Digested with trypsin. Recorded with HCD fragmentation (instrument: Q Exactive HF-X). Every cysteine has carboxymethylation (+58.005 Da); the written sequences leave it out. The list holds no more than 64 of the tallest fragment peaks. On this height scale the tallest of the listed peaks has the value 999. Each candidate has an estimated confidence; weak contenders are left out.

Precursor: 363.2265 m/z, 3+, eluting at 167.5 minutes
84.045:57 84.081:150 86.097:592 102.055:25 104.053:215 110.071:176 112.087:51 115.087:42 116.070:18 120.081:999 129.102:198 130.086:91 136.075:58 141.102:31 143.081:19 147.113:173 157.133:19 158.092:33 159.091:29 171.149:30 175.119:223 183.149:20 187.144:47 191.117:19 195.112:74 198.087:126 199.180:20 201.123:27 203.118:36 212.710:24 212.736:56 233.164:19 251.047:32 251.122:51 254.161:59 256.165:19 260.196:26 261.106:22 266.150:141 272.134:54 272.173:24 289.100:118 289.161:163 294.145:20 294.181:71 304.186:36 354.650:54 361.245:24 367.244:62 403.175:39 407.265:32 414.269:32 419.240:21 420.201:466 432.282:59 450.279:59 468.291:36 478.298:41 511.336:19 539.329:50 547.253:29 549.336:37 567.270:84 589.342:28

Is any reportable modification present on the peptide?
None.

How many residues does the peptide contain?
Residue count: 10.

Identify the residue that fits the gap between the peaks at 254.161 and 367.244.
With a residue mass of 113.084, leucine or isoleucine (L/I) matches the gap of 113.083.

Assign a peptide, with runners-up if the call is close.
{"RPLTAAALFK": "very high"}

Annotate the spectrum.
mz,ion
84.081,K-17 immonium
86.097,L/I immonium
112.087,R-17 immonium
115.087,int. AA-28
120.081,F immonium
129.102,y1-18
130.086,y1-17
143.081,int. AA
147.113,y1
175.119,b3-18^2
254.161,b2
256.165,int. AAL
294.181,y2
367.244,b3
407.265,y3
450.279,b4-18
468.291,b4
478.298,y4
511.336,a5
539.329,b5
549.336,y5

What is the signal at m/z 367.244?
Assignment for m/z 367.244: b3, i.e. the first 3 residues (RPL), charge 1+.

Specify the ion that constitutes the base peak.
Peak m/z 120.081 -> F immonium: the immonium ion of phenylalanine.

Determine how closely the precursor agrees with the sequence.
The computed m/z is 363.2256; the error is therefore +2.5 ppm.

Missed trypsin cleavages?
No site was missed.